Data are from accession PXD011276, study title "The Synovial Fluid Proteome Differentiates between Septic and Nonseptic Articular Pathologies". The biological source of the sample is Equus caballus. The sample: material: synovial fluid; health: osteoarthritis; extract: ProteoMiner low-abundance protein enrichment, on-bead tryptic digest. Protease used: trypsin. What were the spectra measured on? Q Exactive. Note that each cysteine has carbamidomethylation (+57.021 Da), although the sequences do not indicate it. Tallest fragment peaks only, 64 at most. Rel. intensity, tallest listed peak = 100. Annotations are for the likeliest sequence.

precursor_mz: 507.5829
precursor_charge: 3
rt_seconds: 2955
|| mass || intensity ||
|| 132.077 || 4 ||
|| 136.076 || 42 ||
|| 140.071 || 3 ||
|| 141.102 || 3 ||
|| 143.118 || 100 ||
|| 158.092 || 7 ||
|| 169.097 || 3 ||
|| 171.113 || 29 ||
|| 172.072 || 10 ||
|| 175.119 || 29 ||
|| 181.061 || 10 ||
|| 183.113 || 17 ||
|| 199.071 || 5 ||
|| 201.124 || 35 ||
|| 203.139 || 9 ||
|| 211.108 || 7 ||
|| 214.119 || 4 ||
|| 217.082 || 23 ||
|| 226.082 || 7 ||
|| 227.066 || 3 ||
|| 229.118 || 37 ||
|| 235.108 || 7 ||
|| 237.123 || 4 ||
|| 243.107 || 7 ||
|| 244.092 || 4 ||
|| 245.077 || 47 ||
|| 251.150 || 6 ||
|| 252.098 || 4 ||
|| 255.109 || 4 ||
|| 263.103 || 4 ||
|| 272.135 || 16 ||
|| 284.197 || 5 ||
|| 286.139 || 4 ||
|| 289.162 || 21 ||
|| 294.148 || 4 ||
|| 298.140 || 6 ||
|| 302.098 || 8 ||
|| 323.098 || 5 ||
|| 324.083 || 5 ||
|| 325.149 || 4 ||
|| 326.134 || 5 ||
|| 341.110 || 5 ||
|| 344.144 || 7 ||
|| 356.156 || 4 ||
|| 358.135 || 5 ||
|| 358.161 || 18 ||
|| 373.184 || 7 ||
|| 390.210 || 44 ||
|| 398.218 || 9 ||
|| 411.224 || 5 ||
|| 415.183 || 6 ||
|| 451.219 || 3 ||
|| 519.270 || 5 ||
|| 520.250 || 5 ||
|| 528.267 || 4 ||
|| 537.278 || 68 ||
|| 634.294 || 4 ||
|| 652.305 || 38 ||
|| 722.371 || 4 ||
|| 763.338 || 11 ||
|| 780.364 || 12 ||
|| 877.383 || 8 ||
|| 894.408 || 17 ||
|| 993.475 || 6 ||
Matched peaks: 175.12 is y1+ +R | 289.16 is y2+ +N | 390.21 is y3+ +T | 537.28 is y4+ +F | 652.31 is y5+ +D | 780.36 is y6+ +Q | 894.41 is y7+ +N | 993.48 is y8+ +V | 171.11 is b2+ +GL | 284.20 is b3+ +I | 528.27 is b5+ +DE | 158.09 is y1-NH3+ | 272.14 is y2-NH3+ | 373.18 is y3-NH3+ | 519.27 is y4-H2O+ | 520.25 is y4-NH3+ | 634.29 is y5-H2O+ | 763.34 is y6-NH3+ | 877.38 is y7-NH3+ | 143.12 is a2+ | 201.12 is int. ID-CO | 214.12 is int. VN | 217.08 is int. DE-CO | 227.07 is int. DE-H2O | 229.12 is int. ID | 235.11 is int. DF-CO | 243.11 is int. NQ | 244.09 is int. QD | 245.08 is int. DE | 263.10 is int. DF | 326.13 is int. DEV-H2O | 344.14 is int. DEV | 358.14 is int. NQD | 358.16 is int. IDE
Candidate: GLIDEVNQDFTNR (prob. 0.99)
Modifications: none | Neutral mass: 1519.727 Da | Order not shown by the fragments: G1-L2, D4-E5